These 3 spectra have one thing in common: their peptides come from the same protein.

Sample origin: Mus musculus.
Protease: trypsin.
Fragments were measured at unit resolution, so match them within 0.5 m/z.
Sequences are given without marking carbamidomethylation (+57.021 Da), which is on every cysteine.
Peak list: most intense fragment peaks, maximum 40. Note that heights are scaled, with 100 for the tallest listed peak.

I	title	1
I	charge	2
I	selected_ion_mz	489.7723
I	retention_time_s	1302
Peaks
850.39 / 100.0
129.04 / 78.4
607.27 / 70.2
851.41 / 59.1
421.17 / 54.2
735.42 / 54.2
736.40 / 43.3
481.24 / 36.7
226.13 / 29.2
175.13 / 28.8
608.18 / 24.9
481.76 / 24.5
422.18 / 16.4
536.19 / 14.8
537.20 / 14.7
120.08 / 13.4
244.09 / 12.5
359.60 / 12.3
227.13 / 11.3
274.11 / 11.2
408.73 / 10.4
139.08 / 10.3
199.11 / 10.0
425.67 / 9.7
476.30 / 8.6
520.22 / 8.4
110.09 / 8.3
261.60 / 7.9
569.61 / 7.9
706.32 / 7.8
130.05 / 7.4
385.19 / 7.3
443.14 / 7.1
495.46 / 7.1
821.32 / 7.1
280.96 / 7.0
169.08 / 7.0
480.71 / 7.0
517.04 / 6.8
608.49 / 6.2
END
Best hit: KDKADFVR, 99%
Annotation: immonium F 120.08 | y1 175.13 | b2-H2O 226.13 | b2 244.09 | y2 274.11 | y3 421.17 | y3 isotope 422.18 | y7^2 425.67 | b4 443.14 | prec-H2O^2 480.71 | prec-NH3^2 481.76 | y4 536.19 | y5 607.27 | y5 isotope 608.18 | y6 735.42 | y7 850.39 | y7 isotope 851.41

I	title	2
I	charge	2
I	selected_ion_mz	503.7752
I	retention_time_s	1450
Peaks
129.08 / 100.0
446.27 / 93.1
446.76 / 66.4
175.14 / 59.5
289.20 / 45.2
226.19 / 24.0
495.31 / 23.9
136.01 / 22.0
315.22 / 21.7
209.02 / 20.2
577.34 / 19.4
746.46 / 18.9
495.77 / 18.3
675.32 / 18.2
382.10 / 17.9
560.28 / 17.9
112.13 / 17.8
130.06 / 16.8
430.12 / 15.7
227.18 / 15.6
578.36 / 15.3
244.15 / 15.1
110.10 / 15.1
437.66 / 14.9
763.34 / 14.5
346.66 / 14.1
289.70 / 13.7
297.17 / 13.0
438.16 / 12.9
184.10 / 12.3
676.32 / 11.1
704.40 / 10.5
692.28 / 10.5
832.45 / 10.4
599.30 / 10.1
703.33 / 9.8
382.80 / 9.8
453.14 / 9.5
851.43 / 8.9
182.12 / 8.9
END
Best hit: DKADFVRR, 99%
Annotation: y1 175.14 | b2-H2O 226.19 | b2 244.15 | y4^2 or b5^2 289.20 | b3-H2O 297.17 | b3 315.22 | y5^2 346.66 | b4 or y3 430.12 | y7^2 446.27 | b5-NH3 or y4-NH3 560.28 | y4 or b5 577.34 | y5-NH3 675.32 | y5 692.28 | y6-NH3 746.46 | y6 763.34 | b7 832.45

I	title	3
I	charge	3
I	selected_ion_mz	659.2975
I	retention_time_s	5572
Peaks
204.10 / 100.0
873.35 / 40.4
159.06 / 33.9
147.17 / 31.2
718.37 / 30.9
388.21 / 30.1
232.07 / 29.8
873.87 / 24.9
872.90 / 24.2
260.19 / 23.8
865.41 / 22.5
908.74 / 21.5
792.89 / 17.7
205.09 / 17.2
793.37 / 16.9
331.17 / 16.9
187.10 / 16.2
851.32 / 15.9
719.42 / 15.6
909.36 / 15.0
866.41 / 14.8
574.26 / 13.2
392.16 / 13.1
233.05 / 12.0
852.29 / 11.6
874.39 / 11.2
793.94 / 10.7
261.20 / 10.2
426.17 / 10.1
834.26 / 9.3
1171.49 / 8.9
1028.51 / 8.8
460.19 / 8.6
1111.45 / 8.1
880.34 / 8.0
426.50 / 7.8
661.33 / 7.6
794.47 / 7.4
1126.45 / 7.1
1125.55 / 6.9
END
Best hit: CACSSREPYFGSWGALK, 99%
Annotation: y1 147.17 | immonium W 159.06 | a2 204.10 | b2 232.07 | y2 260.19 | y3 331.17 | y4 388.21 | b3 392.16 | b7^2 426.17 | y5 574.26 | y6 661.33 | y7 718.37 | y7 isotope 719.42 | y14^2 792.89 | b7-NH3 834.26 | b7 851.32 | y8 865.41 | y8 isotope 866.41 | y15^2 873.35 | y16^2 908.74 | y9 1028.51 | b9 1111.45 | y10 1125.55

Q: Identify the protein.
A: Inhibitor of carbonic anhydrase (Inhca, Q9DBD0).

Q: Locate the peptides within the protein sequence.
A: CACSSREPYFGSWGALK (196-212), KDKADFVR (613-620), DKADFVRR (614-621).

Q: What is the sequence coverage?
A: 26 of 700 amino acid residues (4%).